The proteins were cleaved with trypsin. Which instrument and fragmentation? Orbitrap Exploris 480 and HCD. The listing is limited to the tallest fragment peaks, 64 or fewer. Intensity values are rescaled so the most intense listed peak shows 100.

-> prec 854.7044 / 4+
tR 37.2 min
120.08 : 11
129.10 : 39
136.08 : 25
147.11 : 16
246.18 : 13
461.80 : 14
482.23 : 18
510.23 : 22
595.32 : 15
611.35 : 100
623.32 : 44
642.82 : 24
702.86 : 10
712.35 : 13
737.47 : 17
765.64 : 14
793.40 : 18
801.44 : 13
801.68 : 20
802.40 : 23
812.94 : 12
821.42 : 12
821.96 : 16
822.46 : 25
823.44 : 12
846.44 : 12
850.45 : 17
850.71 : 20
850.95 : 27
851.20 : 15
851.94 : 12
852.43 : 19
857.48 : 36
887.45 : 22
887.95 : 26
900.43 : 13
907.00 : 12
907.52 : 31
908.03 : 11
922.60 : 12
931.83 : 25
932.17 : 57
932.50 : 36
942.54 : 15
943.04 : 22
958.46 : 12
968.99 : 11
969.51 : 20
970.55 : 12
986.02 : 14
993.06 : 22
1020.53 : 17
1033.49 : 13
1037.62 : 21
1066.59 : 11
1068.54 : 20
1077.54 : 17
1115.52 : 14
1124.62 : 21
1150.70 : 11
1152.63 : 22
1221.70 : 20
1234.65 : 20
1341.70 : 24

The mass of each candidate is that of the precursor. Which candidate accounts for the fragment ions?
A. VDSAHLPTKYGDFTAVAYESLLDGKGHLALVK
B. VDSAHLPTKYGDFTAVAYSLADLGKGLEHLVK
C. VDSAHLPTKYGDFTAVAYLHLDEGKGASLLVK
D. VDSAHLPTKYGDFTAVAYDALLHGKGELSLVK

Option: A; peptide: VDSAHLPTKYGDFTAVAYESLLDGKGHLALVK. Matched b and y ion counts: 25 for A, 19 for B, 19 for C and 19 for D.

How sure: high, 99%
Marked peaks: F immonium at 120.08 | y_1-18 at 129.10 | Y immonium at 136.08 | y_1 at 147.11 | y_2 at 246.18 | y_9^2 at 461.80 | a_5 at 482.23 | b_5 at 510.23 | a_6 at 595.32 | b_6 at 623.32 | b_12^2 at 642.82 | y_7 at 737.47 | b_15^2 at 802.40 | b_8 at 821.42 | y_15^2 at 821.96 | y_15^2 isotope at 822.46 | parent-17^4 at 850.45 | b_16^2 at 851.94 | y_16^2 at 857.48 | b_17^2 at 887.45 | b_17^2 isotope at 887.95 | y_17^2 at 907.00 | y_9 at 922.60 | y_26^3 at 931.83 | y_26^3 isotope at 932.17 | b_9-17 at 932.50 | y_18^2 at 942.54 | y_18^2 isotope at 943.04 | b_18^2 at 968.99 | y_27^3 at 969.51 | y_19^2 at 993.06 | b_19^2 at 1033.49 | y_10 at 1037.62 | y_20^2 at 1066.59 | y_11 at 1150.70 | y_22^2 at 1152.63